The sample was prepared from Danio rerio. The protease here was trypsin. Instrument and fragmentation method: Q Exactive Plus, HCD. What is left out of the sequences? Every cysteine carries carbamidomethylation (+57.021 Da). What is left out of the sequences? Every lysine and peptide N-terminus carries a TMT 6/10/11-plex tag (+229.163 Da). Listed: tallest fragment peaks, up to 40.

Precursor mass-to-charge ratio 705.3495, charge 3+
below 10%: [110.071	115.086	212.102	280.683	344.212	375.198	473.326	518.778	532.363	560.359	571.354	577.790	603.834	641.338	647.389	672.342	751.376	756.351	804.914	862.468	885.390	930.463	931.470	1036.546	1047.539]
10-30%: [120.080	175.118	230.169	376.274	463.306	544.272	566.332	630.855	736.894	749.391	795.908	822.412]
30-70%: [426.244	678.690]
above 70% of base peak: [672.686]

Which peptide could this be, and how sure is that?
NMS[Phospho]PDEIRIPPEPPGR
Reliability: firm

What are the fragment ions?
y1: 175.118
y4: 426.244
y7: 749.391
y7 2+: 375.198
y8: 862.468
y10 2+: 566.332
y11 2+: 630.855
y13 2+: 736.894
b1: 344.212
b3-H3PO4: 544.272
b5-H3PO4: 756.351
b6-H3PO4: 885.390
b8-H3PO4 2+: 577.790
b12-H3PO4 2+: 795.908
precursor-H3PO4 3+: 672.686
whole tag: 230.169

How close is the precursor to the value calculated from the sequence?
Calculated m/z 705.3483 implies an error of +1.7 ppm.

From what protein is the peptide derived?
SAP30-binding protein (sap30bp, F1QJR8), residues 108 to 123.

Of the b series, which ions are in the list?
b1.

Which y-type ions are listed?
y1, y4, y7, y8, y10, y11 and y13.